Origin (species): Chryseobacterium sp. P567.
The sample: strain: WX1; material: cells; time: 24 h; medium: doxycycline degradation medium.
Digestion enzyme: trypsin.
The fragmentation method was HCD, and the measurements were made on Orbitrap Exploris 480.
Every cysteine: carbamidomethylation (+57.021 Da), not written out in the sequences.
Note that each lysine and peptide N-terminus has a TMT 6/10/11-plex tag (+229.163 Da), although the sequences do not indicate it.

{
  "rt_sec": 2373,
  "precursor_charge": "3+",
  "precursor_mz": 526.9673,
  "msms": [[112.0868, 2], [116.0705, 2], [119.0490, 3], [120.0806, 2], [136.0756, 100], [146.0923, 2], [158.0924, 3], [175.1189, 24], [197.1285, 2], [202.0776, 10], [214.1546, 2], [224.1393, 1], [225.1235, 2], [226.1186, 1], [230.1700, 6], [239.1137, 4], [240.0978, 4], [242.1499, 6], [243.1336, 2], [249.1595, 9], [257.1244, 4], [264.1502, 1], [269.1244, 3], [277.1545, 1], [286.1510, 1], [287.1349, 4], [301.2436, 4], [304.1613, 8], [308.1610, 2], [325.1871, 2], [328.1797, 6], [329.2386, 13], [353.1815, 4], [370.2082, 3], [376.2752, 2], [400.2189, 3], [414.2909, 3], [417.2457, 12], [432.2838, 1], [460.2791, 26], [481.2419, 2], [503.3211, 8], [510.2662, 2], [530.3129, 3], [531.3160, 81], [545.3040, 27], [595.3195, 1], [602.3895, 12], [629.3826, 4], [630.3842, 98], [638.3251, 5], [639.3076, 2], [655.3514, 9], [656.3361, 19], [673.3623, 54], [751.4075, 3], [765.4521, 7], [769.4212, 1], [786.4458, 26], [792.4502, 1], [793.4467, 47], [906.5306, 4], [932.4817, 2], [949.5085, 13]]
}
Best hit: VMAVYIQQLER (confidence 0.99)
Mods: only the fixed ones
Calculated mass: 1577.8802 Da
Mass error: -0.1 ppm
Backbone bonds with an ion: 10 of 10
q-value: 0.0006
Neutral mass: 1577.880 Da
Peak identities: {"112.0868": "R-17 immonium", "136.0756": "Y immonium", "158.0924": "y1-17", "175.1189": "y1", "214.1546": "int IQ-28", "225.1235": "int LE-18", "230.1700": "whole tag", "242.1499": "int IQ", "243.1336": "int LE", "249.1595": "int YI-28", "257.1244": "int QQ", "264.1502": "y4-18^2", "277.1545": "int YI", "286.1510": "y2-18", "287.1349": "y2-17", "301.2436": "a1", "304.1613": "y2", "328.1797": "y5-18^2", "329.2386": "b1", "370.2082": "int IQQ", "400.2189": "y3-17", "417.2457": "y3", "432.2838": "a2", "460.2791": "b2", "503.3211": "a3", "531.3160": "b3", "545.3040": "y4", "602.3895": "a4", "630.3842": "b4", "655.3514": "y5-18", "656.3361": "y5-17", "673.3623": "y5", "765.4521": "a5", "769.4212": "y6-17", "786.4458": "y6", "793.4467": "b5", "906.5306": "b6", "932.4817": "y7-17", "949.5085": "y7"}